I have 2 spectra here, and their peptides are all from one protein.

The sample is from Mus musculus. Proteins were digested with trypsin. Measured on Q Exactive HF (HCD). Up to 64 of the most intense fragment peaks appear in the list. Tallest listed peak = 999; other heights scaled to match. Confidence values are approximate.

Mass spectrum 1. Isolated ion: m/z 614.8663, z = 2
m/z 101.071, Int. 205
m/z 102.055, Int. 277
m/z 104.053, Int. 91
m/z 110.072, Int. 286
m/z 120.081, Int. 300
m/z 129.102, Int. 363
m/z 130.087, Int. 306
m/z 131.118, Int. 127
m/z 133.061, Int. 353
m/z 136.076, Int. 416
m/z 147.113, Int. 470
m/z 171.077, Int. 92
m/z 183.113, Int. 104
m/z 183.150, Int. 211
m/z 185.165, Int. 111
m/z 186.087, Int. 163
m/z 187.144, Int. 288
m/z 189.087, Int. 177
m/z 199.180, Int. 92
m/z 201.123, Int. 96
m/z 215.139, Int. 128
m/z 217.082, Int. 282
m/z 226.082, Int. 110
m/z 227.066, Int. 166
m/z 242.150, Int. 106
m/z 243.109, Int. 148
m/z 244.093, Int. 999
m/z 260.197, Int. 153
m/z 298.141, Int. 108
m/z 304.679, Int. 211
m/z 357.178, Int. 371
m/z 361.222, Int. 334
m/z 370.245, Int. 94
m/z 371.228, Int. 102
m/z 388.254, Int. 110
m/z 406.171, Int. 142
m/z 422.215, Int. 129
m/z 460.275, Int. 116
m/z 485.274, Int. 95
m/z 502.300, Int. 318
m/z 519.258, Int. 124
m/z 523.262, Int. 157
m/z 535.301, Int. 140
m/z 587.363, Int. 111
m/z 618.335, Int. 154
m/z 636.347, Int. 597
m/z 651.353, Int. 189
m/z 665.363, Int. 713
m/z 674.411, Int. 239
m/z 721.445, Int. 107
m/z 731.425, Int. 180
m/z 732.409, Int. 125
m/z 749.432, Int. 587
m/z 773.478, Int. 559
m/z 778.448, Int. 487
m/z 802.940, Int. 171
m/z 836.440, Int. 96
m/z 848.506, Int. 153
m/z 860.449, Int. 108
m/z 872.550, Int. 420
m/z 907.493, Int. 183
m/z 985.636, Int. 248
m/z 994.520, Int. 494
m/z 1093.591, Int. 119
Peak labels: 147.11 y1, 260.20 y2, 460.28 y4, 674.41 y6, 773.48 y7, 872.55 y8, 985.64 y9, 244.09 b2, 357.18 b3, 129.10 y1-H2O, 130.09 y1-NH3, 226.08 b2-H2O, 227.07 b2-NH3, 101.07 immonium Q, 102.06 immonium E
Candidate peptides:
#1 DQLVVTIEALK 90%
Likely co-fragmented peptide: TLGHNLLVSELYNQLK/3 at m/z 614.68, with 215.14 b2, 388.25 y3, 502.30 y4, 523.26 b5, 636.35 b6, 665.36 y5, 749.43 b7, 778.45 y6, 848.51 b8, 907.49 y7, 994.52 y8, 1093.59 y9

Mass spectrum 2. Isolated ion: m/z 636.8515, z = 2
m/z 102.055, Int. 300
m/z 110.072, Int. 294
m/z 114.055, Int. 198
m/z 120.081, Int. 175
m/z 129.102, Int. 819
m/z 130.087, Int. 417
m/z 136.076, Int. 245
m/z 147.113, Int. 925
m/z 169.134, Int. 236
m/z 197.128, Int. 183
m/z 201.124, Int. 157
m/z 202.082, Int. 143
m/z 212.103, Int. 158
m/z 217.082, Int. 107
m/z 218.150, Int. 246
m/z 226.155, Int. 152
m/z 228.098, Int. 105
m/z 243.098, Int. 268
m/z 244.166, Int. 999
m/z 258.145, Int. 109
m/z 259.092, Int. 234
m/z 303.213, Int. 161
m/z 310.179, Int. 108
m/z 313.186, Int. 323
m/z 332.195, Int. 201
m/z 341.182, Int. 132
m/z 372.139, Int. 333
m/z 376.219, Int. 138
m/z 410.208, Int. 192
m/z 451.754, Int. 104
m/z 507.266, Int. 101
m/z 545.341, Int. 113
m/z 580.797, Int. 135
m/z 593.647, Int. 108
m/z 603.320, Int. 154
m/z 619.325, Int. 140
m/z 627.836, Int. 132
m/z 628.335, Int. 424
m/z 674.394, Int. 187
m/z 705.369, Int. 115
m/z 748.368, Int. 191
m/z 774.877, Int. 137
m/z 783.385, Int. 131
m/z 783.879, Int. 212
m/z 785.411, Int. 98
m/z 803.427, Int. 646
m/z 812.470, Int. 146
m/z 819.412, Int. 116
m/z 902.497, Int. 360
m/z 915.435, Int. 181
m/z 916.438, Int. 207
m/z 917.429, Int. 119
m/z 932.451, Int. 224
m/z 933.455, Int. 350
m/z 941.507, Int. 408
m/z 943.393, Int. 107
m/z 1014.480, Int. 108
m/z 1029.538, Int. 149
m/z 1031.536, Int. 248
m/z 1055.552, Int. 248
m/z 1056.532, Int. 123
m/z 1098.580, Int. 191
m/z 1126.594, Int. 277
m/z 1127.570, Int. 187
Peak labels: 147.11 y1, 218.15 y2, 332.20 y3, 202.08 b2, 812.47 b7, 941.51 b8, 1055.55 b9, 1126.59 b10, 129.10 y1-H2O, 130.09 y1-NH3, 201.12 y2-NH3, 627.84 p-H2O++, 628.34 p-NH3++, 102.06 immonium E
Candidate peptides:
#1 NSLLREVENAK 99%

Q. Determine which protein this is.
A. Liprin-alpha 1 (Ppfia1, B8QI33).

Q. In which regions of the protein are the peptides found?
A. NSLLREVENAK (501-511), DQLVVTIEALK (522-532).

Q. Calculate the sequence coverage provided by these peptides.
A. The protein has 1267 residues and they cover 22 of them (2%).